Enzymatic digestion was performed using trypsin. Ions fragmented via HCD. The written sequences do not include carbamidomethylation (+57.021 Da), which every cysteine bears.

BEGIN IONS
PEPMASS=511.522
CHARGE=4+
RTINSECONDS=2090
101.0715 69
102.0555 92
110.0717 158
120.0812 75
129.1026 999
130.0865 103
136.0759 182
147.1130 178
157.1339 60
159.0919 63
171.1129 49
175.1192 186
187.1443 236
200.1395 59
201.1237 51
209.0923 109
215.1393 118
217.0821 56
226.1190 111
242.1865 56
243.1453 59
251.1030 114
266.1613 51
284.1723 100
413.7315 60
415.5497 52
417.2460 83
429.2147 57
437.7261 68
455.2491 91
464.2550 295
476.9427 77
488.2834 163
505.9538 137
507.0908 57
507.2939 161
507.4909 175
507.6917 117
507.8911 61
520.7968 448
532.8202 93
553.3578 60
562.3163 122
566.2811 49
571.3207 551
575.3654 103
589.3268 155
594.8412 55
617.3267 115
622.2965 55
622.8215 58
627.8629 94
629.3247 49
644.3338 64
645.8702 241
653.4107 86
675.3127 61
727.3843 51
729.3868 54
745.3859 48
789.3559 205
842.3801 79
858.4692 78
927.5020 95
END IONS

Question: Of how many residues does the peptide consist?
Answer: The peptide is 18 residues long.

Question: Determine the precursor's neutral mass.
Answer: 2042.059 Da, the result of (m/z minus 1.00728) times 4.

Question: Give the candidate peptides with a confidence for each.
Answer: IKGCTDNLTLTVARSEHK, 99%

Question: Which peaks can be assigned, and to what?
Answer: y1+ at 147.11, y2+ at 284.17, y6+ at 727.38, y7++ at 413.73, y8+ at 927.50, y8++ at 464.26, y9++ at 520.80, y10++ at 571.32, y11++ at 627.86, b2+ at 242.19, b6+ at 675.31, b7+ at 789.36, y1-H2O+ at 129.10, y1-NH3+ at 130.09, y2-H2O+ at 266.16, y8-H2O++ at 455.25, y10-H2O++ at 562.32, E immonium at 102.06, H immonium at 110.07

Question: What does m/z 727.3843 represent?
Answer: It is y6+ at m/z 727.3843: the last 6 residues (ARSEHK), charge 1+.